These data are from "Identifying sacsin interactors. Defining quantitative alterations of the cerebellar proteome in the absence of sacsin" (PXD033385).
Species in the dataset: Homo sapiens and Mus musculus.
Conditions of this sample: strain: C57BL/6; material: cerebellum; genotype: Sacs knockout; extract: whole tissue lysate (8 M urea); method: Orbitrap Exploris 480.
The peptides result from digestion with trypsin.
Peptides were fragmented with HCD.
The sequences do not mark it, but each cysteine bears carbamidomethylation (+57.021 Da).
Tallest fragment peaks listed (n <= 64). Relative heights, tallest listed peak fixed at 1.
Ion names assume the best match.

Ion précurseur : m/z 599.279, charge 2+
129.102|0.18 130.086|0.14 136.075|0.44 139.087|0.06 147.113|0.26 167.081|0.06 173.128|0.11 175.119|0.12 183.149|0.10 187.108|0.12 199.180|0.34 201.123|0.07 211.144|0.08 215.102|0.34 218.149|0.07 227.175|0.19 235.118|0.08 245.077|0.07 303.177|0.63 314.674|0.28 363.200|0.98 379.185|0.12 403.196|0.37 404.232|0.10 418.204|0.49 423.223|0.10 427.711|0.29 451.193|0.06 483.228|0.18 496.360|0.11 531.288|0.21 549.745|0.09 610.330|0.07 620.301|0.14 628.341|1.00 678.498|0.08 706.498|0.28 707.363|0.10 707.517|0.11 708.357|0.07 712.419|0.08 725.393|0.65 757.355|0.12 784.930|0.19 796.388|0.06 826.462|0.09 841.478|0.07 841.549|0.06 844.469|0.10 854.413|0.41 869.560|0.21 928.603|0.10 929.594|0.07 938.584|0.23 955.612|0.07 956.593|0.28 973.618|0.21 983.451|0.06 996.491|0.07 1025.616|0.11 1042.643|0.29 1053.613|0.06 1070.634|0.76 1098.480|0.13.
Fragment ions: 854.413 (y7), 215.102 (b2), 427.711 (y7++), 147.113 (y1), 129.102 (y1-H2O), 483.228 (y8-H2O++), 620.301 (y5), 130.086 (y1-NH3), 1098.480 (y9), 757.355 (y6), 379.185 (y6++), 187.108 (a2), 404.232 (y3), 549.745 (y9++), 201.123 (y2-NH3), 218.149 (y2), 451.193 (int(PHTD)), 983.451 (y8)
Match: VDEPHTDWAK (99%)
Chemical formula: C53H76N14O18
Monoisotopic mass: 1196.5462 Da
Cleavages seen: 8 of 9
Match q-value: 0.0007
Organism: Mus musculus
Observed mass: 1196.543 Da
Termini: one end was not made by the enzyme
Stretches of unproven order: T6-D7